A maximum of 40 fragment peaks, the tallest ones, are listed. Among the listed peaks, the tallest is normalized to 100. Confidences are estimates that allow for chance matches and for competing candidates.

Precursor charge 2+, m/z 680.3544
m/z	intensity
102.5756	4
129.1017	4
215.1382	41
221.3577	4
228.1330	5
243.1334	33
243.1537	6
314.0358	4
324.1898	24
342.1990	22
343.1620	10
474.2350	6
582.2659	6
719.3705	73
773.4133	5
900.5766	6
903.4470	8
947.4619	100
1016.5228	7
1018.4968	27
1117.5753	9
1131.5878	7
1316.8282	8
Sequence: EIVAPMPC[Carbamidomethyl]TLTK
Confidence: probable
Could also be: nothing close
Molecular formula: C59H102N14O18S2
Monoisotopic mass: 1358.6938 Da
Precursor error: +0.3 ppm
Matched intensity: 81%
Bonds covered: 4 of 11
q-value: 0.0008
Interpreted peaks: 129.1017 y1-H2O, 215.1382 a2, 243.1334 b2, 324.1898 b3-H2O, 342.1990 b3, 474.2350 y8++, 719.3705 y6, 947.4619 y8, 1018.4968 y9, 1117.5753 y10

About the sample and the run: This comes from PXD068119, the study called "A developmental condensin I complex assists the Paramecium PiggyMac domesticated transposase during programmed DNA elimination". The biological material was derived from Paramecium tetraurelia. Protein cleavage by trypsin. MS used: timsTOF Pro 2.